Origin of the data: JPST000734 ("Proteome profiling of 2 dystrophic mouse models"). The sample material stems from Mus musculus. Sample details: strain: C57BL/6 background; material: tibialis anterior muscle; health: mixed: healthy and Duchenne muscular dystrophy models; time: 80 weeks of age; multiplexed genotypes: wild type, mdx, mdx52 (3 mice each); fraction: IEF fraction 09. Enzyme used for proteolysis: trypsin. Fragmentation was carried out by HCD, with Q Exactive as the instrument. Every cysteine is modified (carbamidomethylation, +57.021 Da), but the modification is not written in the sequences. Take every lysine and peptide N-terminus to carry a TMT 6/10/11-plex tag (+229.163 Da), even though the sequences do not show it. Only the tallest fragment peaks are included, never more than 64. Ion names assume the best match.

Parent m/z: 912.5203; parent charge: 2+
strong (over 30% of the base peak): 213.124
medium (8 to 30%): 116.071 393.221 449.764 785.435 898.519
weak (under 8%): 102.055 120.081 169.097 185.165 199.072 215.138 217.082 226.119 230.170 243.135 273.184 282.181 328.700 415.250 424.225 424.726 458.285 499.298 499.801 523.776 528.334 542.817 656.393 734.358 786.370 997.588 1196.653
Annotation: 116.071 y1, 213.124 y2, 415.250 b2, 528.334 b3, 656.393 b4, 785.435 b5, 898.519 b6, 997.588 b7, 199.072 int. SE-18, 215.138 int. EL-28, 217.082 int. SE, 243.135 int. EL, 102.055 imm(E), 230.170 cleaved tag
Best hit: ANLQELVSELVSVPP
Match probability: 0.99
Modified residues: only the fixed ones; Error: +0.9 ppm; Bonds covered: 8 of 14; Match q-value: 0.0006; Source protein: Solute carrier family 41 member 3 (Slc41a3, Q921R8); Position in protein: 474-488; Taxon: Mus musculus